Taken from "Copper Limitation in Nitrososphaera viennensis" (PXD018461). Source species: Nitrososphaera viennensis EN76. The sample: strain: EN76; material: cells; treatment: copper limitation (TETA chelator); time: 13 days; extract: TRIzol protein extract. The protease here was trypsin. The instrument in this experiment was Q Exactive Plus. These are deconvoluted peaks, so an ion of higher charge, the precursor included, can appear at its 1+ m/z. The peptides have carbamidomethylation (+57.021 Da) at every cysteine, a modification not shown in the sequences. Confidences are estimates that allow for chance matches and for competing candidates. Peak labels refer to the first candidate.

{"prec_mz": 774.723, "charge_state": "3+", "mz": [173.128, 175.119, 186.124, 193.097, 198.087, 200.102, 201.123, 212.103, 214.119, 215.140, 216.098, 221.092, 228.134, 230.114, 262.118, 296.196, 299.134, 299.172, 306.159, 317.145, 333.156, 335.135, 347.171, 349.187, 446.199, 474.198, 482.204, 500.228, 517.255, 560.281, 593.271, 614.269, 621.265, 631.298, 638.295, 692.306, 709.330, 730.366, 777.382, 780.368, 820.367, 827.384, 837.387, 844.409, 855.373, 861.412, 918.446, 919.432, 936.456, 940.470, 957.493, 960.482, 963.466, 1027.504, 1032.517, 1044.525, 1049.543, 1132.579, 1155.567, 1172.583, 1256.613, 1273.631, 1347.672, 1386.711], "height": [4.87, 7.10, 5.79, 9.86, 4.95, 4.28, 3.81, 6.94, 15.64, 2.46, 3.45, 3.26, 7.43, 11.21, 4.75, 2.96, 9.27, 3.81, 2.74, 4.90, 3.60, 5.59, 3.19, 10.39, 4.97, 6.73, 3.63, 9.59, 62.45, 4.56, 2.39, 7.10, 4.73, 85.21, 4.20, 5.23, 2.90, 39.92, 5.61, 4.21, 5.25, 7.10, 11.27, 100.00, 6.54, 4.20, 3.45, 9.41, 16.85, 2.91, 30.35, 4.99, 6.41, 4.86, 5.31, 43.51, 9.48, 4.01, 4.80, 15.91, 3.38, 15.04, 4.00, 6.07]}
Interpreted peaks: [(175.119, "y1 +R"), (306.159, "y2 +M"), (517.255, "y4 +PN"), (631.298, "y5 +N"), (730.366, "y6 +V"), (844.409, "y7 +N"), (957.493, "y8 +L"), (1044.525, "y9 +S"), (1172.583, "y10 +Q"), (1273.631, "y11 +T"), (1386.711, "y12 +L"), (214.119, "b3 +GVG"), (638.295, "b6 +YNF"), (709.330, "b7 +A"), (837.387, "b8 +Q"), (936.456, "b9 +V"), (1049.543, "b10 +L"), (500.228, "y4-NH3"), (614.269, "y5-NH3"), (827.384, "y7-NH3"), (940.470, "y8-NH3"), (1027.504, "y9-NH3"), (1155.567, "y10-NH3"), (1256.613, "y11-NH3"), (474.198, "b5-NH3"), (621.265, "b6-NH3"), (692.306, "b7-NH3"), (820.367, "b8-NH3"), (918.446, "b9-H2O"), (919.432, "b9-NH3"), (1032.517, "b10-NH3"), (1132.579, "b11-H2O"), (1347.672, "b13-H2O"), (186.124, "a3"), (173.128, "int. SL-CO"), (193.097, "int. GY-CO"), (198.087, "int. QS-H2O"), (200.102, "int. AQ"), (201.123, "int. SL"), (212.103, "int. NP"), (215.140, "int. LT"), (216.098, "int. QS"), (221.092, "int. GY"), (228.134, "int. QV"), (230.114, "int. TQ"), (262.118, "int. NF"), (299.134, "int. TQS-H2O"), (299.172, "int. AQV"), (317.145, "int. TQS"), (333.156, "int. NFA"), (335.135, "int. GYN"), (347.171, "int. FAQ"), (482.204, "int. GYNF")]
Leading candidate: GVGYNFAQVLTQSLNVNPNMR - 0.99
Modified residues: none
Calculated mass: 2321.1586 Da
Matched intensity: 92%
Bond coverage: 15 of 20
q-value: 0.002
Protein match: Small ribosomal subunit protein uS13 (rps13p, A0A060HPB0)
Residues: 32-52